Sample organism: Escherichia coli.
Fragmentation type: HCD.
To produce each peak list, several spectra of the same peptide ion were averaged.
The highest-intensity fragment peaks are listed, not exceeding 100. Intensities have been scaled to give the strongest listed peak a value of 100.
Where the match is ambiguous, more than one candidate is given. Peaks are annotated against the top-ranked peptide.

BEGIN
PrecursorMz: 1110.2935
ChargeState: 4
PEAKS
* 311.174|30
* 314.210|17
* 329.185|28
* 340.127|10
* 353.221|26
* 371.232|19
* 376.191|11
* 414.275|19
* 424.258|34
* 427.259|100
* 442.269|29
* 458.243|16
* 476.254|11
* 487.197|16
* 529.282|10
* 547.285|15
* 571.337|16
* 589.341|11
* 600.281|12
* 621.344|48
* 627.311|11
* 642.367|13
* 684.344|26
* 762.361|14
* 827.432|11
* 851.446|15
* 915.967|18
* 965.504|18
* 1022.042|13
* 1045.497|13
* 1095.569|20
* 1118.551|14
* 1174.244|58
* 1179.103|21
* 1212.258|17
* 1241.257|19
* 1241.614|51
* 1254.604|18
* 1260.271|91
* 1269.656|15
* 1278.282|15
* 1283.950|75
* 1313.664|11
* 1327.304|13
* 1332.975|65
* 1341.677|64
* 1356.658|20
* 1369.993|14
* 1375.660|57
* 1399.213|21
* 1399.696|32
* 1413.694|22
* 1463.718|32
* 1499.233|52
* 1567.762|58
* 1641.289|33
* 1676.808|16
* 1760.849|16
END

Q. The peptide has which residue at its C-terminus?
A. Arginine (R).

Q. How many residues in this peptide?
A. Number of residues: 42.

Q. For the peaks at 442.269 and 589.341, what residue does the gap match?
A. Subtraction gives 147.072, which matches the residue mass of phenylalanine (F) (147.068).

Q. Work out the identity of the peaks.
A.
b3 314.210
y6(2+) 329.185
b4-H2O 353.221
b4 371.232
a5 414.275
b5-H2O 424.258
b5 442.269
b6-H2O 571.337
b6 589.341
y11(2+) 621.344
b7-H2O 642.367
y15(2+) 851.446
y16(2+) 915.967
y17(2+) 965.504
y18(2+) 1022.042
y28(3+) 1045.497
y19(2+) 1095.569
y32(3+) 1174.244
y33(3+) 1212.258
y34(3+) 1241.257
y35(3+) 1260.271
y22(2+) 1269.656
y36(3+) 1283.950
y37(3+) 1332.975
y24(2+) 1341.677
y39(3+) 1375.660
y25(2+) 1399.213
y25(2+) 13C 1399.696
y26(2+) 1463.718
y27(2+) 1499.233
y28(2+) 1567.762
y29(2+) 1641.289
y30(2+) 1676.808
y32(2+) 1760.849

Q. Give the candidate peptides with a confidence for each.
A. SLIGAFAGSNPAAFHAEDGSGYQFLVEMLTDLNSRNPQVASR [very high]